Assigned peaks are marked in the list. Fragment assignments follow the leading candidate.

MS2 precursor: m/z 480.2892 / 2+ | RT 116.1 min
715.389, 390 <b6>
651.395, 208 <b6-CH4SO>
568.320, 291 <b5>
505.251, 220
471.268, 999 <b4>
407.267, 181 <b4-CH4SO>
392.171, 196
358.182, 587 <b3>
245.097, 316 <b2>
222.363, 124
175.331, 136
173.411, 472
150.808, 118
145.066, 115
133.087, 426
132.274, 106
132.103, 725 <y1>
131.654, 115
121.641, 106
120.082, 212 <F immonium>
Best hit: M(ox)PIIPFLL, 99%
Precursor error: +8.0 ppm | Matched intensity: 65% | From protein: Very-long-chain enoyl-CoA reductase (TECR, Q9NZ01) | Organism: Homo sapiens | Neutral mass: 958.564 Da | Residues the ladder does not order: M1-P2

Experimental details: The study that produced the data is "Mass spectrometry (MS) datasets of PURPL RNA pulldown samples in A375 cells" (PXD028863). The sample was taken from Homo sapiens. Peptides were produced with trypsin as the protease. Tandem mass spectra were obtained on Orbitrap Fusion by means of HCD fragmentation.